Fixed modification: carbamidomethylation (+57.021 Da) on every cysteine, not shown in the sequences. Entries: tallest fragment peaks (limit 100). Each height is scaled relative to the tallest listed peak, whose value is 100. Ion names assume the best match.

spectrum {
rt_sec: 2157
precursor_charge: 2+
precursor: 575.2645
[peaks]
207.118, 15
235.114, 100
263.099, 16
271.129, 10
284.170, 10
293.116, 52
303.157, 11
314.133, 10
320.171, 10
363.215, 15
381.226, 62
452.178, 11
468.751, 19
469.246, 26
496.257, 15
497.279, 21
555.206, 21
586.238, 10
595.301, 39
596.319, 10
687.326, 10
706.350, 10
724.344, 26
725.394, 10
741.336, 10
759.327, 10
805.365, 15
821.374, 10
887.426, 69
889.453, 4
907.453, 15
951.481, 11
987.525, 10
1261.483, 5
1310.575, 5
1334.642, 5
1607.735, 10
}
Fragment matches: 263.099 is b2, 284.170 is y2, 363.215 is y3-H2O, 381.226 is y3, 496.257 is y4, 555.206 is b4, 706.350 is y6-H2O, 887.426 is y7
What it could be:
* DFYEVDPHK, probability 0.99
Modified residues: none
Mass error: +0.5 ppm
Explained intensity: 30%
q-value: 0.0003
Observed mass: 1148.514 Da
Order not fixed by the main ion series: D1-F2, Y3-E4, H8-K9

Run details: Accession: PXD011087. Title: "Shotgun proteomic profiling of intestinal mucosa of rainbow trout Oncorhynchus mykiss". Sample from Oncorhynchus mykiss. Conditions of this sample: material: posterior intestinal mucosa; treatment: mock exposure (sterile tryptic soya broth); time: 3 days post exposure; extract: FASP tryptic digest. Digestion was done with trypsin. Instrument used: TripleTOF 5600.